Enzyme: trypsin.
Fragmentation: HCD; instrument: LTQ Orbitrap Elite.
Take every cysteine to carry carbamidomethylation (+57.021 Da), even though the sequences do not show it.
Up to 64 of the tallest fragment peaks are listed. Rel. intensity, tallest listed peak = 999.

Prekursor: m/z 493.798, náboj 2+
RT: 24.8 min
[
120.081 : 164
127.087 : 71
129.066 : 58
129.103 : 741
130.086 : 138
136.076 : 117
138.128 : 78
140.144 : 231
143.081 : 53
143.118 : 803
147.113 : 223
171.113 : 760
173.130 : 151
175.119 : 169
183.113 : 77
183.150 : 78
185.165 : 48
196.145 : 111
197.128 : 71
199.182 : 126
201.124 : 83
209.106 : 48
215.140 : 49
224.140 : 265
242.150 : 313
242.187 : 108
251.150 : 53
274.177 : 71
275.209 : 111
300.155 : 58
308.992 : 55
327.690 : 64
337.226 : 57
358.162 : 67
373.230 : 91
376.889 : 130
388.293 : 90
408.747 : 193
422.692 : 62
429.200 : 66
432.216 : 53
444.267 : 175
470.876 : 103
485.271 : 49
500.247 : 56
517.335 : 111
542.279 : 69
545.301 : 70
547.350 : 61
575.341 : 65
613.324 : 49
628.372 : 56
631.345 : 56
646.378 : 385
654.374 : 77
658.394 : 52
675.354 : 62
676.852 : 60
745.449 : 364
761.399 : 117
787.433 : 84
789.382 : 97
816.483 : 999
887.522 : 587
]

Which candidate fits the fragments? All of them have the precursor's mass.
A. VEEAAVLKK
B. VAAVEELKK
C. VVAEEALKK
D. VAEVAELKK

B, peptide VAAVEELKK.

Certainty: high, 99%
What each peak is: 129.103 = y1-H2O; 130.086 = y1-NH3; 143.081 = AA internal; 143.118 = a2; 147.113 = y1; 171.113 = b2; 224.140 = b3-H2O; 242.150 = b3; 242.187 = LK internal; 275.209 = y2; 300.155 = AVE internal; 358.162 = VEE internal; 373.230 = y6++; 388.293 = y3; 408.747 = y7++; 429.200 = AVEE internal; 444.267 = y8++; 517.335 = y4; 628.372 = y5-H2O; 646.378 = y5; 745.449 = y6; 816.483 = y7; 887.522 = y8